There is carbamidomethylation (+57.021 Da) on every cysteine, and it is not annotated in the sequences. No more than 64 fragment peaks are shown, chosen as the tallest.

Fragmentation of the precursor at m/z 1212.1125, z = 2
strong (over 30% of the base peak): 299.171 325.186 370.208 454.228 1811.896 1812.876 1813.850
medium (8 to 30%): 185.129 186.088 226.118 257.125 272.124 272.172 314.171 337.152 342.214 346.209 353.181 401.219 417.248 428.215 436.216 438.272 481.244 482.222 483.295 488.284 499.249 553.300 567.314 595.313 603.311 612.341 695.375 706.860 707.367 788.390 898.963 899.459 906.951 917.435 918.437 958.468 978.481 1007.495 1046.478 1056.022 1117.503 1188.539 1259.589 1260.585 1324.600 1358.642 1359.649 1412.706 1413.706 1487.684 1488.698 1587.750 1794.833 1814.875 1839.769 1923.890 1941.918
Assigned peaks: 346.21 -> y3 +AQK; 417.25 -> y4 +A; 488.28 -> y5 +A; 603.31 -> y6 +D; 788.39 -> y8 +NA; 917.44 -> y9 +E; 1046.48 -> y10 +E; 1117.50 -> y11 +A; 1188.54 -> y12 +A; 1259.59 -> y13 +A; 1358.64 -> y14 +V; 1487.68 -> y15 +E; 1811.90 -> y19; 185.13 -> b2 +LA; 299.17 -> b3 +N; 370.21 -> b4 +A; 483.30 -> b5 +L; 612.34 -> b6 +E; 1794.83 -> y19-NH3; 1923.89 -> y20-NH3; 353.18 -> b4-NH3; 595.31 -> b6-NH3; 342.21 -> a4; 226.12 -> int PGA; 257.13 -> int ANA; 272.12 -> int AAE; 314.17 -> int ALE; 325.19 -> int PGAV; 428.22 -> int NALE; 454.23 -> int PGAVE; 553.30 -> int PGAVEV; 918.44 -> y9 13C; 1359.65 -> y14 13C
Proposed peptides:
* LANALEPGAVEVAAAEENADAAAQK [0.99]
Explained intensity: 50%
Bond coverage: 17 of 24
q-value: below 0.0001

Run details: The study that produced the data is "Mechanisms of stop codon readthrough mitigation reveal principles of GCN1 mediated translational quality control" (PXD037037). The study's record names Caenorhabditis elegans and Homo sapiens. Proteins were cut into peptides with trypsin. Recorded with HCD fragmentation (instrument: Q Exactive HF).